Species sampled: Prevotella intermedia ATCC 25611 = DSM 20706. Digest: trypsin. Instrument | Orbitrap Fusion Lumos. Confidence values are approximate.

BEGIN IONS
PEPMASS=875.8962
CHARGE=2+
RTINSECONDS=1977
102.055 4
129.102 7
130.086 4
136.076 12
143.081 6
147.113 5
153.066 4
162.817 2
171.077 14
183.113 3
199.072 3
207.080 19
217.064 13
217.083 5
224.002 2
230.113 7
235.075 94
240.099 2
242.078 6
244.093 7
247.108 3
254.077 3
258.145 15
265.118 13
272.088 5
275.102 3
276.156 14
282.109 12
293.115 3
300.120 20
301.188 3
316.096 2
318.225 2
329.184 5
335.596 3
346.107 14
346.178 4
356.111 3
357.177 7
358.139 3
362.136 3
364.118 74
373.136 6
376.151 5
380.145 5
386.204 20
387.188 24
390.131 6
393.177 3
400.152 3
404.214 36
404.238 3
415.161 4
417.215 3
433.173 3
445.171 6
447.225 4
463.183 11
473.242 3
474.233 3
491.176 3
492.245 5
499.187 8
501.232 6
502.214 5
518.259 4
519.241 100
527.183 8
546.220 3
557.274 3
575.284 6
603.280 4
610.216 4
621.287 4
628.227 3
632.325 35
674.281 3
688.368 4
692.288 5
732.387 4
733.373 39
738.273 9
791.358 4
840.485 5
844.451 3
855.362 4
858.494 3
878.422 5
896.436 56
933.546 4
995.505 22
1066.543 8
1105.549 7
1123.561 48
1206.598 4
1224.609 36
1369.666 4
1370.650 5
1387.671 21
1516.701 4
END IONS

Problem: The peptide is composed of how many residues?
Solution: It has 15 residues.

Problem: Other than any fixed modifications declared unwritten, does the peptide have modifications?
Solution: Yes (oxidation on M1 and deamidation on N12).

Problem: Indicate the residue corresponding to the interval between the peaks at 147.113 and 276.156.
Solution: The gap equals 129.043 and corresponds to glutamate (E), which has a residue mass of 129.043.

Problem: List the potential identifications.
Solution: {"M(+15.99)SEYTGAVYTLN(+0.98)QEK": "very strong, 99%"}

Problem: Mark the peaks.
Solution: 102.055 = imm. E; 129.102 = y1-H2O; 130.086 = y1-NH3; 136.076 = imm. Y; 147.113 = y1; 171.077 = b2-CH4SO; 199.072 = int. SE-H2O; 207.080 = a2; 217.064 = b2-H2O; 217.083 = int. SE; 230.113 = int. TGA; 235.075 = b2; 244.093 = int. N(+0.98)Q; 247.108 = int. YT-H2O; 258.145 = y2-H2O; 265.118 = int. YT; 275.102 = int. EY-H2O; 276.156 = y2; 293.115 = int. EY; 300.120 = b3-CH4SO; 329.184 = int. TGAV; 346.107 = b3-H2O; 357.177 = int. LN(+0.98)Q; 362.136 = int. SEY-H2O; 364.118 = b3; 373.136 = int. N(+0.98)QE; 380.145 = int. SEY; 386.204 = y3-H2O; 387.188 = y3-NH3; 393.177 = int. YTGA; 404.214 = y3; 463.183 = b4-CH4SO; 499.187 = a4; 501.232 = y4-H2O; 502.214 = y4-NH3; 519.241 = y4; 527.183 = b4; 610.216 = b5-H2O; 628.227 = b5; 632.325 = y5; 692.288 = b7-CH4SO; 733.373 = y6; 738.273 = b7-H2O; 791.358 = b8-CH4SO; 855.362 = b8; 878.422 = y7-H2O; 896.436 = y7; 995.505 = y8; 1066.543 = y9; 1105.549 = y10-H2O; 1123.561 = y10; 1206.598 = y11-H2O; 1224.609 = y11; 1369.666 = y12-H2O; 1370.650 = y12-NH3; 1387.671 = y12